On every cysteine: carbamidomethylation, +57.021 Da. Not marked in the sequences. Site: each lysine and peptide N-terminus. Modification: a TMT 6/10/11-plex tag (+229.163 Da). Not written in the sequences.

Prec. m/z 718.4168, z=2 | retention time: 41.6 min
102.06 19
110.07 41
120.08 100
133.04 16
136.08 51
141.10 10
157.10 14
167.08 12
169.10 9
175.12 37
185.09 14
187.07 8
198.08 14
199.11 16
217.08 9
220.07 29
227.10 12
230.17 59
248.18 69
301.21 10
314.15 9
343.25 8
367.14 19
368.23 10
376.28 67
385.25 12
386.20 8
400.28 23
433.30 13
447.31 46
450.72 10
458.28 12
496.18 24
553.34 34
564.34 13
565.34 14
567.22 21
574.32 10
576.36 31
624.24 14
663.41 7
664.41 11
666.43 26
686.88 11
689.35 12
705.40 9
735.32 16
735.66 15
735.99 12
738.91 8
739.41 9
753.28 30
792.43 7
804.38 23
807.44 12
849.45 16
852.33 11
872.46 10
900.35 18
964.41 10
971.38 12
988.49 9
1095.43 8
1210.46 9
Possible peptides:
- IDVESMVGK (confidence 0.90)
Molecular formula: C57[13C]8H112N12[15N]2O19S | Theoretical neutral mass: 1434.8158 Da | Error: +2.3 ppm | Intensity explained: 15% | Cleavages seen: 5 of 8
Peak annotations: 376.28 y1, 230.17 tag ion, 102.06 Imm-E, 433.30 y2, 458.28 b2, 343.25 b1, 663.41 y4

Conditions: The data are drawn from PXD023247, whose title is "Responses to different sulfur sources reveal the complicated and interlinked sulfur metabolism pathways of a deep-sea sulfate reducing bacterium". Species sampled: Oceanidesulfovibrio marinus. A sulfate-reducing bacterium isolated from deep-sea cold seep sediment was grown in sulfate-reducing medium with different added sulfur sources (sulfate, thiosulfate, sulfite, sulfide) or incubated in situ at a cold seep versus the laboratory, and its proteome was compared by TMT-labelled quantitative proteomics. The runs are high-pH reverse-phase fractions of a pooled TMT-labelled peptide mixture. Recorded for this sample: run type: fraction series; strain: CS1; material: cells. The digestion used trypsin. The peptide ions were fragmented by HCD; the mass spectrometer was Q Exactive Plus.